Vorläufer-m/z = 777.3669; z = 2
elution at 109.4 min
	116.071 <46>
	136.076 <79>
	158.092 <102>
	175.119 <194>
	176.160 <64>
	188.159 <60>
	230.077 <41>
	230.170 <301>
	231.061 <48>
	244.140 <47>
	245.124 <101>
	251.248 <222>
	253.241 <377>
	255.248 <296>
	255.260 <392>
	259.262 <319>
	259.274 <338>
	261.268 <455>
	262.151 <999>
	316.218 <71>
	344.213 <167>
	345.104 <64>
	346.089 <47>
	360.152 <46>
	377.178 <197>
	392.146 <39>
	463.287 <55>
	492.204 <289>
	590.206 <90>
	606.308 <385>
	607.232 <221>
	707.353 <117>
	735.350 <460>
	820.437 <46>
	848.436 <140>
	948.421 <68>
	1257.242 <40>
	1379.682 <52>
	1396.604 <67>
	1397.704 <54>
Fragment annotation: 175.119 y1 +R | 262.151 y2 +S | 377.178 y3 +D | 492.204 y4 +D | 607.232 y5 +N[Deamidated] | 948.421 y8 +EIV | 344.213 b1 +[TMT6plex]-N | 606.308 b3 +FD | 735.350 b4 +E | 848.436 b5 +I | 158.092 y1-NH3 | 244.140 y2-H2O | 245.124 y2-NH3 | 360.152 y3-NH3 | 590.206 y5-NH3 | 316.218 a1 | 463.287 a2 | 707.353 a4 | 820.437 a5 | 231.061 int(N[Deamidated]D) | 346.089 int(N[Deamidated]DD) | 392.146 int(FDE) | 230.170 intact tag
ID: [TMT6plex]-NFDEIVN[Deamidated]DDSR (prob. 99%)
Elemental formula: C62[13C]4H101N16[15N]O26 | Calculated mass: 1552.7208 Da | Matched intensity: 59% | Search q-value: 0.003 | Protein match: Protein disulfide-isomerase (MGAL_10B041861, A0A8B6G1S8) | Position in protein: 371-381 | Protein's organism: Mytilus galloprovincialis | Observed mass: 1552.719 Da | Residues whose order the peaks leave open: F2-D3

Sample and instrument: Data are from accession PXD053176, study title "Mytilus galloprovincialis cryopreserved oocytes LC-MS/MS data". This sample is of Mytilus galloprovincialis origin. Sample details: material: oocytes; multiplexed conditions: seawater control, DMSO 1.5 M, ethylene glycol 1.5 M, each cryoprotectant with flash freezing or monitored slow freezing; fraction: 1. The proteins had been digested by trypsin. Instrument used: LTQ Orbitrap Elite.